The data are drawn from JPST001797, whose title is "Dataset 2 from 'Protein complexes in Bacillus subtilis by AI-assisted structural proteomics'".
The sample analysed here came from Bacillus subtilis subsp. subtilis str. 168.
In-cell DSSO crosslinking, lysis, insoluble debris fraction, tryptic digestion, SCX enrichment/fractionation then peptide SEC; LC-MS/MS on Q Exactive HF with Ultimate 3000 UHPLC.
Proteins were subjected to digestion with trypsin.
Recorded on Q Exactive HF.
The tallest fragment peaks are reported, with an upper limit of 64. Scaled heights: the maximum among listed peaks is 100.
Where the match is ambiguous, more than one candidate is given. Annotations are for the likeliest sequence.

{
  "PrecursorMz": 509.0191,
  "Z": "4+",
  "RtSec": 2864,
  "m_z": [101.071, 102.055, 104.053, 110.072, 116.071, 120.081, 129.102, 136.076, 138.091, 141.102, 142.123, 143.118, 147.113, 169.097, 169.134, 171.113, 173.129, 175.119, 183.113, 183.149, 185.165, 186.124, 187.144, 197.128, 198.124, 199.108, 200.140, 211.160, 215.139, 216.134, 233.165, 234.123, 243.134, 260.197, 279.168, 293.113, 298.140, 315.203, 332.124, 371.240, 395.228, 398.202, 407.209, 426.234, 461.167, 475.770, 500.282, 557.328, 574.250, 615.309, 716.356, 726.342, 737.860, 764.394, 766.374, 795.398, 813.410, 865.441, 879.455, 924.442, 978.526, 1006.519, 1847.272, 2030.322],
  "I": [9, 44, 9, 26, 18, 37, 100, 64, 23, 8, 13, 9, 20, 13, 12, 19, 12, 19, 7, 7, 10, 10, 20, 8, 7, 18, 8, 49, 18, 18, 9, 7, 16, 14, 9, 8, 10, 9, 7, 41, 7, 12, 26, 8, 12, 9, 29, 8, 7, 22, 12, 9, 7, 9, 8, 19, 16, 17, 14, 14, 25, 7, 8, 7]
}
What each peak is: 102.055 = Imm-E, 110.072 = Imm-H, 175.119 = y1, 186.124 = y3++, 187.144 = a2, 197.128 = b2-H2O, 215.139 = b2, 371.240 = y3, 398.202 = y7-H2O++, 407.209 = y7++, 500.282 = y4, 615.309 = y5, 716.356 = y6, 795.398 = y7-H2O, 813.410 = y7, 879.455 = b8, 924.442 = y8-H2O, 978.526 = b9
Shortlist:
- ITVLHADEVIEPTDEPVR - secure, 99%
Mods: none
Elemental formula: C89H145N23O31
Calculated mass: 2032.0477 Da
Mass error: -0.2 ppm
Explained intensity: 35%
Cleavages seen: 9 of 17
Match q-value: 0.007
Taxon: Bacillus subtilis
Order not shown by the fragments: I1-T2, V3-E8, I10-E11, P16-V17